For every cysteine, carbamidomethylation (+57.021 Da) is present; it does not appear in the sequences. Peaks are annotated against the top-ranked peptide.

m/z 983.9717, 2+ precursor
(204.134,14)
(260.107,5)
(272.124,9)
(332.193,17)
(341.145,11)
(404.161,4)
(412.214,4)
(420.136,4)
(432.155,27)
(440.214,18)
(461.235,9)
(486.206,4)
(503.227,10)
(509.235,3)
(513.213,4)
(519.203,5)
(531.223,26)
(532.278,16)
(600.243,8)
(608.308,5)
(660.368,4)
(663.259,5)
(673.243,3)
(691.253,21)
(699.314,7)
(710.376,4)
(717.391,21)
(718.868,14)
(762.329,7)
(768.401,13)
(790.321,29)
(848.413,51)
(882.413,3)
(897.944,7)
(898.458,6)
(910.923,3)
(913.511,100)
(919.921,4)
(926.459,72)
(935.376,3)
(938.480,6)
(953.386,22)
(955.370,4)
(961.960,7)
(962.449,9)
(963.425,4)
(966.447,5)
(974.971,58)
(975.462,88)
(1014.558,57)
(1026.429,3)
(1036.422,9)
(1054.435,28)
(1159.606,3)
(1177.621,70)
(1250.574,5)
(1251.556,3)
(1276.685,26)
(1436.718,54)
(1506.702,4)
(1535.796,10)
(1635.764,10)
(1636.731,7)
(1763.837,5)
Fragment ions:
mz,ion
204.134,y2 +GK
332.193,y3 +Q
461.235,y4 +E
532.278,y5 +A
660.368,y6 +K
717.391,y7 +G
913.511,y9 +PV
1014.558,y10 +T
1177.621,y11 +Y
1276.685,y12 +V
1436.718,y13 +C
718.868,y13^2
1535.796,y14 +V
768.401,y14^2
848.413,y15^2 +C
897.944,y16^2 +V
926.459,y17^2 +G
272.124,b3 +DGV
432.155,b4 +C
531.223,b5 +V
691.253,b6 +C
790.321,b7 +V
953.386,b8 +Y
1054.435,b9 +T
1250.574,b11 +PV
1506.702,b14 +GKA
1635.764,b15 +E
1763.837,b16 +Q
882.413,b16^2
910.923,b17^2 +G
1159.606,y11-H2O
513.213,b5-H2O
673.243,b6-H2O
935.376,b8-H2O
1036.422,b9-H2O
404.161,a4
503.227,a5
663.259,a6
762.329,a7
974.971,precursor-H2O^2
975.462,precursor-NH3^2
260.107,int VC
420.136,int CVC
519.203,int VCVC
Suggested sequence: DGVCVCVYTPVGKAEQGK 99%
Mods: only the fixed ones
Bonds covered: 16 of 17
Measured neutral mass: 1965.929 Da
Residues the ladder does not order: P10-V11

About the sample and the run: Ions fragmented via HCD. No biological sample was used; the peptides were synthesised.